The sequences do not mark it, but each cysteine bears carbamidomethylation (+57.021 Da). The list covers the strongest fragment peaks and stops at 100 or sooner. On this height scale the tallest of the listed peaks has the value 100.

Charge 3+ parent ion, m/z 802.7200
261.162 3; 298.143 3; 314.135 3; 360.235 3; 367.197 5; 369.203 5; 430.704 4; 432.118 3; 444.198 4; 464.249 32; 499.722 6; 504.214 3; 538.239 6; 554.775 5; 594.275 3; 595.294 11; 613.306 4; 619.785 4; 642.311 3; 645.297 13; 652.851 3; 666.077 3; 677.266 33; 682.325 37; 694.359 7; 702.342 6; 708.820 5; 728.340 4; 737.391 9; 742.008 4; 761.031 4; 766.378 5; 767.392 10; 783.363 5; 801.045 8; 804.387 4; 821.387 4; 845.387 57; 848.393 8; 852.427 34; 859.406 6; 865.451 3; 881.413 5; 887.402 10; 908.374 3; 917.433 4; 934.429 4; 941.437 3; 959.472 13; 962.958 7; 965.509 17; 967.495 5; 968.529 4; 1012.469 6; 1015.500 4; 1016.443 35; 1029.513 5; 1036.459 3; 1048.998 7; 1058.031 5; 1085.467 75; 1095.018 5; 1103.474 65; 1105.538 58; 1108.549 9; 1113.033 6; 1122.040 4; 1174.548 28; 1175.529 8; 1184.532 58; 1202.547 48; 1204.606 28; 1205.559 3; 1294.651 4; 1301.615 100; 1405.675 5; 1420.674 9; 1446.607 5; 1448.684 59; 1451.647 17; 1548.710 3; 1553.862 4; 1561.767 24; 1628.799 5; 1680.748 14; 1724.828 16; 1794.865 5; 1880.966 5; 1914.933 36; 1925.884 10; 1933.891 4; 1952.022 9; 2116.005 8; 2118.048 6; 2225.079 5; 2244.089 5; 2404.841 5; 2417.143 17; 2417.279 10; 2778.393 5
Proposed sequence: HTHEGDPLESVVFIYSMPGYK (confidence 0.99)
PTMs: none | Formula: C110H160N26O33S | Calculated mass: 2405.1362 Da | Backbone bonds with an ion: 13 of 20 | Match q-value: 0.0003 | Neutral mass: 2405.138 Da
Peak assignments: {"367.197": "y3", "464.249": "y4", "595.294": "y5", "682.325": "y6", "845.387": "y7", "1105.538": "y9", "1204.606": "y10", "865.451": "y15++", "677.266": "b6", "887.402": "b8", "1016.443": "b9", "1103.474": "b10", "1202.547": "b11", "1301.615": "b12", "1448.684": "b13", "1561.767": "b14", "1724.828": "b15", "1048.998": "b19++", "941.437": "y8-NH3", "499.722": "b9-H2O++", "1085.467": "b10-H2O", "1184.532": "b11-H2O", "642.311": "b12-H2O++", "962.958": "b17-H2O++", "859.406": "a8", "1174.548": "a11", "261.162": "internal FI"}

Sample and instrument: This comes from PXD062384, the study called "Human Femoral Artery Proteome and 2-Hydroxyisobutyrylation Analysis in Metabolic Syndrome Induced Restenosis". Organism of origin: Homo sapiens. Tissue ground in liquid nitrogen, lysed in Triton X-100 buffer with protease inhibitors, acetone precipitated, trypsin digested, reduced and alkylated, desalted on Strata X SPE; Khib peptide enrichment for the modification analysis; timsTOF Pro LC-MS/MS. Proteins were proteolysed with trypsin. Acquired on timsTOF Pro. Peaks come from MaxQuant's processed lists, in which most multiply charged fragments are given as 1+.